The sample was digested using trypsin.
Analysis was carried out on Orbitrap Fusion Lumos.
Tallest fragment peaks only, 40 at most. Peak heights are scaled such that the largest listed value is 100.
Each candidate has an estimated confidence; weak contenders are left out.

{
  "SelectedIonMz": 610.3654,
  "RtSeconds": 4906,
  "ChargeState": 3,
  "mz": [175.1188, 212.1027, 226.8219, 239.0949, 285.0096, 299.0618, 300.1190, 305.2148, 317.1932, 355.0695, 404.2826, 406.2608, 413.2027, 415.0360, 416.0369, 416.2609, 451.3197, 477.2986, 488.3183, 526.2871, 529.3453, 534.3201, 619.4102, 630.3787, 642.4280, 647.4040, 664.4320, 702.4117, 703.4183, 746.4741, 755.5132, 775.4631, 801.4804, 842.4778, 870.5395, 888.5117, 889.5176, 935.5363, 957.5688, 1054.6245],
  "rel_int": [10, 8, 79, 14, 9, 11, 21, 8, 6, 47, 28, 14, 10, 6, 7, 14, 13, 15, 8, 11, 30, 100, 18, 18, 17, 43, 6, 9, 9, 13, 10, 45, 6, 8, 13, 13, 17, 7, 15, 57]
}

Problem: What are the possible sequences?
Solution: {"[TMTpro]-TAGLQPSDLIIVAAR": 0.99}

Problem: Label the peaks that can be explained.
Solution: 534.3201 (b3) | 1054.6245 (y10) | 775.4631 (b5) | 647.4040 (b4) | 529.3453 (y5) | 300.1190 (int PSD) | 619.4102 (a4) | 642.4280 (y6) | 477.2986 (b2) | 957.5688 (y9) | 406.2608 (b1) | 416.2609 (y4) | 870.5395 (y8) | 526.2871 (int PSDLI) | 175.1188 (y1) | 755.5132 (y7) | 413.2027 (int PSDL) | 305.2148 (tag ion) | 317.1932 (y3)

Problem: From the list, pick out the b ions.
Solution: b1, b2, b3, b4 and b5.

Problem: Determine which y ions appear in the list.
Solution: y1, y3, y4, y5, y6, y7, y8, y9 and y10.

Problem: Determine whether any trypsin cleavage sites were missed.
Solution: No, none.